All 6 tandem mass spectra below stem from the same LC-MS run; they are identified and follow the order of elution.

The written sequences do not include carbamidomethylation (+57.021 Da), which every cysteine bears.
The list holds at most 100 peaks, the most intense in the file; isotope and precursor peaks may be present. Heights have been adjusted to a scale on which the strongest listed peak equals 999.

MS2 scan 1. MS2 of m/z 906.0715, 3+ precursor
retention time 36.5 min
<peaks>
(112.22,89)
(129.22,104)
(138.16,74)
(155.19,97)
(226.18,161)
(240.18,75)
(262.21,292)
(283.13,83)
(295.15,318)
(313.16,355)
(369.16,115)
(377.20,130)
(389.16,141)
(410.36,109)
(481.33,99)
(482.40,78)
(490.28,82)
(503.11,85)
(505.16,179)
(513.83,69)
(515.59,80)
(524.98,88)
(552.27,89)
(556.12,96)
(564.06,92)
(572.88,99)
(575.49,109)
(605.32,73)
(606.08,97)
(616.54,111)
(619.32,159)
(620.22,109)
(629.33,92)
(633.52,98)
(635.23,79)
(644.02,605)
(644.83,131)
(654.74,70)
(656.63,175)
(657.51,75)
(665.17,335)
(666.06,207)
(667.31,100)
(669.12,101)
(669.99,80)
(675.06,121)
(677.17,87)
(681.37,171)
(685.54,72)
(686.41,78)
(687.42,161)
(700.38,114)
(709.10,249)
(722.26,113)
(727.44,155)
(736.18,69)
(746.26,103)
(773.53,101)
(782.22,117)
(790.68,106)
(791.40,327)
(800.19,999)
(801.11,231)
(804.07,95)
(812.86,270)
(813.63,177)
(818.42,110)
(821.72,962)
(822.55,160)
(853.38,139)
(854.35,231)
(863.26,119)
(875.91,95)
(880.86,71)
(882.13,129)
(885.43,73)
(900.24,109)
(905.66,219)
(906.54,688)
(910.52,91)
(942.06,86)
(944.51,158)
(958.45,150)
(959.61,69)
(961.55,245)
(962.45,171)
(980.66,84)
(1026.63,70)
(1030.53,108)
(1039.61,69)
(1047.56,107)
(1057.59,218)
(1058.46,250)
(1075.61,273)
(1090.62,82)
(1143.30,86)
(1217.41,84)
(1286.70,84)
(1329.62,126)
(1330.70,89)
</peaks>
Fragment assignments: 262.21 is y2, 377.20 is y3, 505.16 is y4, 619.32 is y5, 961.55 is y8, 481.33 is y8^2, 1090.62 is y9, 1329.62 is y12, 709.10 is y13^2, 821.72 is y16^2, 129.22 is b2, 389.16 is b4, 503.11 is b6, 818.42 is b10, 1075.61 is b13, 944.51 is y8-17, 1026.63 is y21-18^2, 240.18 is b3-18, 629.33 is b8-18, 686.41 is b9-18, 958.45 is b12-18, 1057.59 is b13-18, 1058.46 is b13-17, 685.54 is b17-18^2, 959.61 is b12-18+i, 962.45 is y8+i, 1330.70 is y12+i
Peptide matches:
1. AGEMGGGSGNTGVPGASPAAEGNK(+43.01)NQDSR	0.90
Modifications: carbamylation on K24
Precursor mass error: +0.9 ppm
Stretches of unproven order: A1-G2, E3-M4, G7-N10, T11-V13, P14-A16, P18-A20, G22-K24, S28-R29

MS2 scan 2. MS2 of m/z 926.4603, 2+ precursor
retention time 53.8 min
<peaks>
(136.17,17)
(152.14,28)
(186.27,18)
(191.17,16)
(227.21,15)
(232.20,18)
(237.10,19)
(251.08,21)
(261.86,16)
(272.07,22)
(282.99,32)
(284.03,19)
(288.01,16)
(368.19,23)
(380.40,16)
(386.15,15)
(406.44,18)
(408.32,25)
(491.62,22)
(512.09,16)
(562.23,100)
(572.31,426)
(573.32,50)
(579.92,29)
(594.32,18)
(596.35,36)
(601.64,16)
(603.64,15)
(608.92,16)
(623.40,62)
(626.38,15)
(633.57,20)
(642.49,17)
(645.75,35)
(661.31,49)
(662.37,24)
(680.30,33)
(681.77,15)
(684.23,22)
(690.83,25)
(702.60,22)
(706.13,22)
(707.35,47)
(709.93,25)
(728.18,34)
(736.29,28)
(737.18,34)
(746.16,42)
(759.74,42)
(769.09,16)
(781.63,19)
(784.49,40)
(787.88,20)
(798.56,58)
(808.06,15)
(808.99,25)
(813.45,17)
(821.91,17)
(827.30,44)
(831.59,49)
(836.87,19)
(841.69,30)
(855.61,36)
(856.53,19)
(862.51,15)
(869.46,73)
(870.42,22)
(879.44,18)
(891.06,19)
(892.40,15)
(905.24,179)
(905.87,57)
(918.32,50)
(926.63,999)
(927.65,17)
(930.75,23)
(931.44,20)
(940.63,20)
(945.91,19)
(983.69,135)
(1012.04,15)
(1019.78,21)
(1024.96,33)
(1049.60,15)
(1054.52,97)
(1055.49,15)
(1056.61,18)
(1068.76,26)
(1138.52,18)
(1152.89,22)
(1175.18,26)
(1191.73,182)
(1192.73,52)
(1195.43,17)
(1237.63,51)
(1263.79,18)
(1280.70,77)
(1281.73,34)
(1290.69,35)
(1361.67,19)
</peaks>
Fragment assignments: 572.31 is y6, 784.49 is y8, 855.61 is y9, 983.69 is y11, 1054.52 is y12, 1191.73 is y13, 596.35 is y13^2, 1290.69 is y14, 645.75 is y14^2, 1361.67 is y15, 831.59 is y18^2, 191.17 is b1, 562.23 is b5, 661.31 is b6, 798.56 is b7, 869.46 is b8, 1068.76 is b11, 1280.70 is b13, 1263.79 is b13-17, 633.57 is a6, 573.32 is y6+i, 662.37 is b6+i, 856.53 is y9+i, 870.42 is b8+i, 1055.49 is y12+i, 1192.73 is y13+i, 1281.73 is b13+i
Peptide matches:
1. (+43.01)-FATQAVHAGAAPDPATGAR	0.85
2. something else	0.15
Modifications: carbamylation on the N-terminus
Precursor mass error: +2.0 ppm
Stretches of unproven order: A2-Q4, G9-A10, P12-D13, P14-R19

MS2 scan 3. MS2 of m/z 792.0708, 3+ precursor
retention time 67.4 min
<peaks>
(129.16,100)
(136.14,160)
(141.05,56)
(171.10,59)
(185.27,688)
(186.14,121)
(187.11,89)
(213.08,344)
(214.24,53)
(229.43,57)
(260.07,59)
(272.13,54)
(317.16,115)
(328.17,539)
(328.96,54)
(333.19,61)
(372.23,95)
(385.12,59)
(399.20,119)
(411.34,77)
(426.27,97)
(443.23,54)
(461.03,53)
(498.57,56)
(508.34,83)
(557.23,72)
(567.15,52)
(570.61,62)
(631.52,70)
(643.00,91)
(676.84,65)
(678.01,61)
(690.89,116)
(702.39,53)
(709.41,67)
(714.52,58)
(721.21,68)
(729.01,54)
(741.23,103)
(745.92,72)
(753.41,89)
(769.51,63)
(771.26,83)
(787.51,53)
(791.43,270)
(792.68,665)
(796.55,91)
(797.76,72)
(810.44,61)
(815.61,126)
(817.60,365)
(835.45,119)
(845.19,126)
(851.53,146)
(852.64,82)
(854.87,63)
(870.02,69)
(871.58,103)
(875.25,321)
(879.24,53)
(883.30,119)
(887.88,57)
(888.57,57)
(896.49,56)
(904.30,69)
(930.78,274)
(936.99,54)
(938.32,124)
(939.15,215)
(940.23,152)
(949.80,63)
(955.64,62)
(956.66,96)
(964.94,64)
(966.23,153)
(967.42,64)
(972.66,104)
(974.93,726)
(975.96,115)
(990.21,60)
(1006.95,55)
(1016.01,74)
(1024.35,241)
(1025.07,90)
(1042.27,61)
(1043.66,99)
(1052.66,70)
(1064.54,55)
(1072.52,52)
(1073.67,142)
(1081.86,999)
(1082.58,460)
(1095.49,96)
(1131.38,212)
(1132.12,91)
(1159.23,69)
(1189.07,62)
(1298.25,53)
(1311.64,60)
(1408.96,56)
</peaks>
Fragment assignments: 260.07 is y2, 317.16 is y3, 851.53 is y8, 426.27 is y8^2, 966.23 is y9, 817.60 is y15^2, 875.25 is y16^2, 939.15 is y17^2, 974.93 is y18^2, 1081.86 is y20^2, 1131.38 is y21^2, 213.08 is b2, 328.17 is b3, 741.23 is b7, 129.16 is y1-18, 753.41 is b14-18^2, 185.27 is a2, 399.20 is a4, 1024.35 is b10 or y19^2, 852.64 is y8+i, 967.42 is y9+i
Peptide matches:
1. LVDVAQDAVIREVDCGTTN(+0.98)GIK	0.95
Modifications: deamidation on N19
Precursor mass error: +2.5 ppm
Species: Methylorubrum extorquens
Stretches of unproven order: A8-V13, C15-N19, I21-K22

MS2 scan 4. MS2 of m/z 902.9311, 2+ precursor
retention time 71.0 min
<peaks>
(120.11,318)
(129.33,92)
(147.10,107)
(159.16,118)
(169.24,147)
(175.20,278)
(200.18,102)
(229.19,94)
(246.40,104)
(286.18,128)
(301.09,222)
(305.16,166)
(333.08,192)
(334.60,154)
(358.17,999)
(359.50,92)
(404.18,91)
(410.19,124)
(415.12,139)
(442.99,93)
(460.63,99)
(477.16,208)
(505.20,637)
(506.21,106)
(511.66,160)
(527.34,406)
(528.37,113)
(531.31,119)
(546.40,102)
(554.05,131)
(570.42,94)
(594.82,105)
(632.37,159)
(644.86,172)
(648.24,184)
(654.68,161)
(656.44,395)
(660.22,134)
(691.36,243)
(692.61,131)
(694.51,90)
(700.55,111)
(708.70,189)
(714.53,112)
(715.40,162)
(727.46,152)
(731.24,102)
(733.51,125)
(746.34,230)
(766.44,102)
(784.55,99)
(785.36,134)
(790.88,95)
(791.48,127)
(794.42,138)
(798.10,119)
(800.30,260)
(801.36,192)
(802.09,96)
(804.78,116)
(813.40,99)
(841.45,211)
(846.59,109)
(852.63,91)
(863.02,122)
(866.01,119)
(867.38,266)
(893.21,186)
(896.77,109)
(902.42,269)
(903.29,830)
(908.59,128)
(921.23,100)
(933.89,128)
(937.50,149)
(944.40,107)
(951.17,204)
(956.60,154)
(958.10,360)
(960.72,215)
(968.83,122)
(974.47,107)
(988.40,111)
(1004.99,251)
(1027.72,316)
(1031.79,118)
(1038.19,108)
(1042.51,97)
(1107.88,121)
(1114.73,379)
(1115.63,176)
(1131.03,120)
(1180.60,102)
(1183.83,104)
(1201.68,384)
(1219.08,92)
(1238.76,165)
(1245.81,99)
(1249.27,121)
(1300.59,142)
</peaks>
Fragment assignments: 175.20 is y1, 527.34 is y5, 656.44 is y6, 727.46 is y7, 784.55 is y8, 841.45 is y9, 956.60 is y10, 1027.72 is y11, 1114.73 is y12, 1201.68 is y13, 1300.59 is y14, 301.09 is b3, 358.17 is b4, 505.20 is b5, 691.36 is b7, 229.19 is y2-17, 766.44 is y8-18, 120.11 is F immonium, 506.21 is b5+i, 528.37 is y5+i, 1115.63 is y12+i
Peptide matches:
1. (+43.01)-EAGGFVSSADGGAEPLAAR	0.90
Modifications: carbamylation on the N-terminus
Precursor mass error: +4.9 ppm
Stretches of unproven order: E1-G3, P15-A18

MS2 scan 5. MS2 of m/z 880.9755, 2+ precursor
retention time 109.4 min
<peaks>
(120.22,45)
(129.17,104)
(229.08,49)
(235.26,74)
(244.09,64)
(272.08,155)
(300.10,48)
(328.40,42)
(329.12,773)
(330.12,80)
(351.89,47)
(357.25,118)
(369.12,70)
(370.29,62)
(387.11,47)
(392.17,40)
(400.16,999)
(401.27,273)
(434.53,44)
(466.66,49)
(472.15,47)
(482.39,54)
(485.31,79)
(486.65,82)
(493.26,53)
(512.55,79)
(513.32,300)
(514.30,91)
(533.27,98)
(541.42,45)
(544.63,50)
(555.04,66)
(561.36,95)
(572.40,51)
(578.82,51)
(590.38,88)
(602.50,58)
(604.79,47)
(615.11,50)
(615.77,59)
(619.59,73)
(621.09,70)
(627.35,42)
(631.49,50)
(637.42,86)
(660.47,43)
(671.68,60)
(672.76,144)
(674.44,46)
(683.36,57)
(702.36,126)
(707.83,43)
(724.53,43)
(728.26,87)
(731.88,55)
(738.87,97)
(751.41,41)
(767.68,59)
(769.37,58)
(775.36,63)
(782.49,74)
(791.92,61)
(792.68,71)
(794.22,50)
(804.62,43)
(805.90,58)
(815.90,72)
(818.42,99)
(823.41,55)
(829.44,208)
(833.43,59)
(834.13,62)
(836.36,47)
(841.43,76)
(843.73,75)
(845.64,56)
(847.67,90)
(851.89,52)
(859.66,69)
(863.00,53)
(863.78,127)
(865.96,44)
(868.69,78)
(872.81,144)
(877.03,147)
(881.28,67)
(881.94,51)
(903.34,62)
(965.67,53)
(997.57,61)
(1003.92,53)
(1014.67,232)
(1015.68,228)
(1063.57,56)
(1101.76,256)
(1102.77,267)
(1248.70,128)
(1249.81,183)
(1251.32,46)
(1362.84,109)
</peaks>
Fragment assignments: 533.27 is y5, 1014.67 is y10, 1101.76 is y11, 1248.70 is y12, 272.08 is b2, 329.12 is b3, 400.16 is b4, 513.32 is b5, 660.47 is b6, 229.08 is y2-17, 829.44 is y8-17, 997.57 is y10-17, 244.09 is a2, 485.31 is a5, 129.17 is a1 or y1-18, 872.81 is prec-17^2, 120.22 is F immonium, 401.27 is b4+i, 514.30 is b5+i
Peptide matches:
1. (+43.01)-IDGALFSPAEAIVTSVK	0.90
Modifications: carbamylation on the N-terminus
Precursor mass error: +0.5 ppm
Species: Methylorubrum extorquens
Stretches of unproven order: I1-D2, P8-I12, V13-K17

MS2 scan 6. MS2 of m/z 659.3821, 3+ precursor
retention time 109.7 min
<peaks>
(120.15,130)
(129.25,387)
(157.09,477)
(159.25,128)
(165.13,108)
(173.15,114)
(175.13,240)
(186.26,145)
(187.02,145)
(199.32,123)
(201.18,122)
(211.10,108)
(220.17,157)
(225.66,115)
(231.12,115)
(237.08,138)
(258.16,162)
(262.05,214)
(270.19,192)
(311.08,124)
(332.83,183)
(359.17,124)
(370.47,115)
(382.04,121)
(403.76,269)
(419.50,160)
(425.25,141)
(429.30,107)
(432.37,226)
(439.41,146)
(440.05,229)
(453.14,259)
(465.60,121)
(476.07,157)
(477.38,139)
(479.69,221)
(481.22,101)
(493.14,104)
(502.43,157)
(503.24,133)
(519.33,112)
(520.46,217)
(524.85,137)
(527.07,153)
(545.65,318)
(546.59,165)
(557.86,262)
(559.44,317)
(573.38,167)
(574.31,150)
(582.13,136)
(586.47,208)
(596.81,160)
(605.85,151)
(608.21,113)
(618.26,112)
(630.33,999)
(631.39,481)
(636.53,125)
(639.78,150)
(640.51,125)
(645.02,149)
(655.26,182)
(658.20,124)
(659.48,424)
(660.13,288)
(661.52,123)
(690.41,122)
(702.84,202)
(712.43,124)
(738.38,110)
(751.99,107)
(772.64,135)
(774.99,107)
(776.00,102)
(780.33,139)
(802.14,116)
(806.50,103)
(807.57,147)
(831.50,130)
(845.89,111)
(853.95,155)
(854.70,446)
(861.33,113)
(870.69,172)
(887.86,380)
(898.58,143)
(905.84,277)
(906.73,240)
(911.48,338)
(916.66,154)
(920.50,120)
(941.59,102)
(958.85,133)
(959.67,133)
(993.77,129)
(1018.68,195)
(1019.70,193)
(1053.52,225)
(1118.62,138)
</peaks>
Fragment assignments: 175.13 is y1, 502.43 is y4, 573.38 is y5, 630.33 is y6, 479.69 is y10^2, 853.95 is y18^2, 157.09 is b1, 270.19 is b2, 806.50 is b8, 403.76 is b8^2, 1018.68 is b10, 545.65 is b11^2, 129.25 is a1, 631.39 is y6+i
Peptide matches:
1. (+43.01)-LIGSLAAHVLAGSLGADIVR	0.85
2. something else	0.15
Modifications: carbamylation on the N-terminus
Precursor mass error: +1.5 ppm
Stretches of unproven order: G3-H8, V9-L10, G12-L14, D17-V19

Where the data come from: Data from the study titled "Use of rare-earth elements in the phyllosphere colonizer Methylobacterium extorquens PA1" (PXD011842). Material from Methylorubrum extorquens PA1 was analysed. The sample: strain: PA1; material: bacterial cells. Peptides were produced with trypsin as the protease. Mass spectrometer: Orbitrap Fusion. Fragmentation method: HCD. Fragment tolerance: 0.5 m/z.